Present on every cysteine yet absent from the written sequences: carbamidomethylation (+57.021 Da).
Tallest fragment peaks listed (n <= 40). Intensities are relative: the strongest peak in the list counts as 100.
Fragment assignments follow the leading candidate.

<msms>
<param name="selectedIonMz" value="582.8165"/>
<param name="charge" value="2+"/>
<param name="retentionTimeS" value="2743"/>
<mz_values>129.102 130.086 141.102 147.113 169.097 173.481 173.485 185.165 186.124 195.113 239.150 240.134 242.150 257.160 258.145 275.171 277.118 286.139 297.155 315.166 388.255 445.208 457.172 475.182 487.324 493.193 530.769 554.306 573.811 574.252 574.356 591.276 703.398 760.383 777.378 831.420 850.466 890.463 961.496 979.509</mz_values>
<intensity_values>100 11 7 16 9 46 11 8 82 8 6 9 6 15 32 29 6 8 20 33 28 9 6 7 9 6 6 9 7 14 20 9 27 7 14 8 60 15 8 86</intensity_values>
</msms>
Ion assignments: y1 +K (147.113), y2 +Q (275.171), y3 +I (388.255), y4 +V (487.324), y5 +S (574.356), y6 +E (703.398), y7 +F (850.466), y8 +E (979.509), y9^2 +K (554.306), b2 +GK (186.124), b3 +E (315.166), b5 +FE (591.276), b7 +SV (777.378), b8 +I (890.463), y1-18 (129.102), y1-17 (130.086), y2-18 (257.160), y2-17 (258.145), y8-18 (961.496), b2-17 (169.097), b3-18 (297.155), b4-17 (445.208), b5-17 (574.252), parent-18^2 (573.811), internal IQ (242.150), internal EF (277.118), internal EFES (493.193)
Peptide call: GKEFESVIQK 0.99
PTMs: none | Error: -0.2 ppm | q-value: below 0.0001 | Protein match: Phosphoserine aminotransferase (CHLRE_07g331550v5, A8IH03) | Residues: 88-97 | Taxon: Chlamydomonas reinhardtii | Neutral mass: 1163.618 Da

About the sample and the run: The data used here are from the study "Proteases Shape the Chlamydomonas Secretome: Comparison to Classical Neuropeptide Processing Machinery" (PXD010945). This sample is of Chlamydomonas reinhardtii origin. Sample details: material: soluble secretome of mating gametes; extract: SDS-PAGE gel slice, tryptic digest. Peptides were generated by digestion with trypsin. Instrument used: Orbitrap Fusion. Fragmentation used: HCD.